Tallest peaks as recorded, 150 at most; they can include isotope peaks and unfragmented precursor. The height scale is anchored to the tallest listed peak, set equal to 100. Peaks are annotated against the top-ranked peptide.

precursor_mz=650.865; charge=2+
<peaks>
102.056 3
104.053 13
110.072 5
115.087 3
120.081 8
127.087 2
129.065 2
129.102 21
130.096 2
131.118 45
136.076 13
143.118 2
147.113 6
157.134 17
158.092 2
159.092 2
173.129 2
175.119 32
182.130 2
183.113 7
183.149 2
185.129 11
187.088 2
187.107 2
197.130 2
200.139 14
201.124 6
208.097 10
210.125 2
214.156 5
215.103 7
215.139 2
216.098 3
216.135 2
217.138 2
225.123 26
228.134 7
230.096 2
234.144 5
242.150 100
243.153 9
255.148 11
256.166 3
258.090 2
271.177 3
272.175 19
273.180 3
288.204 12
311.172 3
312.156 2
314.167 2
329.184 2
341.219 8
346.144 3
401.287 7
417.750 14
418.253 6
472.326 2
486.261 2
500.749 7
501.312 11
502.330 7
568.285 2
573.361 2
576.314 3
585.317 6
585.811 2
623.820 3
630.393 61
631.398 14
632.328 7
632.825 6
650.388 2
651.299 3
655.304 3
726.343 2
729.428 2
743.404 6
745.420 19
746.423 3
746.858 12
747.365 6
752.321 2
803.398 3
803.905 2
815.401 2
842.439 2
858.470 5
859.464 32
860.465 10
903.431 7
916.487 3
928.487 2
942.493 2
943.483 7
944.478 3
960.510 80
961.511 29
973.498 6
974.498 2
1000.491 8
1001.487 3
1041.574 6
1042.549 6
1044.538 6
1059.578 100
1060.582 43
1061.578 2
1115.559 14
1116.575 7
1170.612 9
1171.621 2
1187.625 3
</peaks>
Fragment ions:
175.12: y1 +R
288.20: y2 +L
401.29: y3 +I
502.33: y4 +T
630.39: y6 +GA
745.42: y7 +D
859.46: y8 +N
960.51: y9 +T
1059.58: y10 +V
242.15: b2 +IQ
341.22: b3 +V
158.09: y1-NH3
271.18: y2-NH3
842.44: y8-NH3
942.49: y9-H2O
943.48: y9-NH3
1041.57: y10-H2O
1042.55: y10-NH3
1170.61: y11-NH3
585.32: y11-H2O 2+
585.81: y11-NH3 2+
225.12: b2-NH3
214.16: a2
129.07: internal GA
173.13: internal VT-CO
183.11: internal VT-H2O
197.13: internal TI-H2O
200.14: internal QV-CO
201.12: internal VT
215.14: internal TI
216.10: internal TN
228.13: internal QV
311.17: internal QVT-H2O
329.18: internal QVT
243.15: b2 isotope
631.40: y6 isotope
746.42: y7 isotope
860.47: y8 isotope
944.48: y9-NH3 isotope
961.51: y9 isotope
1060.58: y10 isotope
1061.58: y10 2nd isotope
1171.62: y11-NH3 isotope
Candidate peptides:
1. IQVTNDGATILR (confident, 99%)
Formula: C55H97N17O19
Explained intensity: 63%
Precursor neutral mass: 1299.715 Da
Order not shown by the fragments: I1-Q2, G7-A8

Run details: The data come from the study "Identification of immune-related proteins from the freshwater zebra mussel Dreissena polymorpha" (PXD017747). Derived from Dreissena polymorpha. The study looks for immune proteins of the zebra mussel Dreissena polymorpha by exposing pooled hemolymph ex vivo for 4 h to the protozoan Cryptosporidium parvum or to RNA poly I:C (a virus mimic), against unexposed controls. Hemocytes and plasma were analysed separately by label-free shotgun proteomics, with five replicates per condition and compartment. Digestion protease: trypsin. Which instrument? Q Exactive HF.